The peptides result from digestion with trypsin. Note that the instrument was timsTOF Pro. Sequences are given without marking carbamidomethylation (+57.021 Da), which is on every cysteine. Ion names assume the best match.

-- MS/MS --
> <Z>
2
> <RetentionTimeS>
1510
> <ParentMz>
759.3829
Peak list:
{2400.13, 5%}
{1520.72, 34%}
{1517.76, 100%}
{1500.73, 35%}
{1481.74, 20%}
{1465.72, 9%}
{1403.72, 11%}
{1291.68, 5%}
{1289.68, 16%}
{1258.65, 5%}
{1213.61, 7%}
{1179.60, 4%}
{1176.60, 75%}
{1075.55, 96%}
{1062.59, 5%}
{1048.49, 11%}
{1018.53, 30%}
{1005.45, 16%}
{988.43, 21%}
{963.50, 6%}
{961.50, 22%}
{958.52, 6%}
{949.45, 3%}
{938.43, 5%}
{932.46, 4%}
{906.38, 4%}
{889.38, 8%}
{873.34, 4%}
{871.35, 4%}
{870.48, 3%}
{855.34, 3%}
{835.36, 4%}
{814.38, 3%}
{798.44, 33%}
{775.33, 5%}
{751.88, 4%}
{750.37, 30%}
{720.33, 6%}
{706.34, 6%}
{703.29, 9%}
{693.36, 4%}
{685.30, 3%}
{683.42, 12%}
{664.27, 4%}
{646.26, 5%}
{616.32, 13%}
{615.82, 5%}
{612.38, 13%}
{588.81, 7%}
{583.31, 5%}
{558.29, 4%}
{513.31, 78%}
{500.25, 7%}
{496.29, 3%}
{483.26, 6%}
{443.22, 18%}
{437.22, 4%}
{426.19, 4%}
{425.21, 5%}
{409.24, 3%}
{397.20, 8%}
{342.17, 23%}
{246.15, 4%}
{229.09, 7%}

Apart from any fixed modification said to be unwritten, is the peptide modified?
Modifications to report: none.

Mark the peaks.
parent at 1517.76 | y11 at 1075.55 | y5 at 513.31 | y12 at 1176.60 | y8 at 798.44 | parent-H2O²⁺ at 750.37 | y10 at 1018.53 | b3 at 342.17 | y9 at 961.50 | b10-NH3 at 988.43 | b4 at 443.22 | b10 at 1005.45 | y13 at 1289.68 | y6 at 612.38 | y7 at 683.42 | y14 at 1403.72 | b7-NH3 at 703.29 | b9-NH3 at 889.38 | y12²⁺ at 588.81 | b2 at 229.09 | b5 at 500.25 | b7 at 720.33 | b4-H2O at 425.21 | b8 at 835.36 | y14-H2O²⁺ at 693.36 | b9 at 906.38 | b4-NH3 at 426.19 | y2 at 246.15 | y5-NH3 at 496.29

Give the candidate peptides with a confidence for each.
NNLTGGYDAVPAVAR
Confidence: 99%

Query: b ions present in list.
b2, b3, b4, b5, b7, b8, b9 and b10.

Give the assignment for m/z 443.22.
m/z 443.22, ion b4, the first 4 residues (NNLT), charge 1+.

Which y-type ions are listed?
y2, y5, y6, y7, y8, y9, y10, y11, y12, y13 and y14.

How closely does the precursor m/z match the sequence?
Computed m/z 759.3890, giving -8.0 ppm error.